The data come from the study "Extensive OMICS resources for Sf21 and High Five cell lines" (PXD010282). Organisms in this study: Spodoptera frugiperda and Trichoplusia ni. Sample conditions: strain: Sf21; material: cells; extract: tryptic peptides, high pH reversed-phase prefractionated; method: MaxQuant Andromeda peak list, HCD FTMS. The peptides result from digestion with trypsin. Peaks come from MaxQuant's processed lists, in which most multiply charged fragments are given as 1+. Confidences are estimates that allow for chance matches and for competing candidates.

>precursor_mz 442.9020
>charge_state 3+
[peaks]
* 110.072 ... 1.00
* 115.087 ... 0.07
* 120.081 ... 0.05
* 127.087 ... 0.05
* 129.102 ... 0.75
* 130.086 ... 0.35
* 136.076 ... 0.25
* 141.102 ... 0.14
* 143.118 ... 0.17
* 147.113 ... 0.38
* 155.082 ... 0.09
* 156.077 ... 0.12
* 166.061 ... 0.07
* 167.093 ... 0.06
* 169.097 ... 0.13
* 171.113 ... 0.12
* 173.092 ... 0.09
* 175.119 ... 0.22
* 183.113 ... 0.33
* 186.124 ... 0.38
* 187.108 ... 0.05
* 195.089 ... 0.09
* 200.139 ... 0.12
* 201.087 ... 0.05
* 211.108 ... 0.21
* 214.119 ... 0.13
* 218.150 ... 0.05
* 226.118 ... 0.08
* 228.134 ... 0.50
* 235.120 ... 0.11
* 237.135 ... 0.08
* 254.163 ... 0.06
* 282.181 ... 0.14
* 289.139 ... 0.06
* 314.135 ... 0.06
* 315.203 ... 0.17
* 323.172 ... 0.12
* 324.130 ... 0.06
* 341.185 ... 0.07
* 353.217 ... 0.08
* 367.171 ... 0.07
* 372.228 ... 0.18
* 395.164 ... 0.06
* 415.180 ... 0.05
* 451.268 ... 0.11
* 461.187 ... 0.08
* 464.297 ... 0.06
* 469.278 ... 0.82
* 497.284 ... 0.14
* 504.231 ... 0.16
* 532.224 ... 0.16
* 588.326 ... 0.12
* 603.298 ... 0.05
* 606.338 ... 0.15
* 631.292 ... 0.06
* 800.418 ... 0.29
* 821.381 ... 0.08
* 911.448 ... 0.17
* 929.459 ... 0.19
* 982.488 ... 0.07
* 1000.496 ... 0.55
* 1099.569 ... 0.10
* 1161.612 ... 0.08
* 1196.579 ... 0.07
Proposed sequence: LNVAEGHHPGPAK
Assignment confidence: 99%
Alternative assignments: none in contention
Mods: none; Formula: C58H91N19O17; Monoisotopic mass: 1325.6840 Da; Share of listed intensity explained: 73%; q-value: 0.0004; Order not fixed by the main ion series: L1-N2, G6-H7
Interpreted peaks:
147.113: y(1)
218.150: y(2)
315.203: y(3)
372.228: y(4)
469.278: y(5)
606.338: y(6)
800.418: y(8)
929.459: y(9)
1000.496: y(10)
1099.569: y(11)
228.134: b(2)
129.102: y(1)-H2O
130.086: y(1)-NH3
911.448: y(9)-H2O
982.488: y(10)-H2O
1196.579: y(12)-NH3
211.108: b(2)-NH3
200.139: a(2)
127.087: int. PG-CO
141.102: int. PA-CO
143.118: int. VA-CO
155.082: int. PG
167.093: int. GH-CO
169.097: int. PA
171.113: int. VA
173.092: int. AE-CO
186.124: int. NV-CO
195.089: int. GH
201.087: int. AE
214.119: int. NV
226.118: int. GPA
235.120: int. HP
323.172: int. PGPA
324.130: int. EGH
461.187: int. EGHH
110.072: immonium H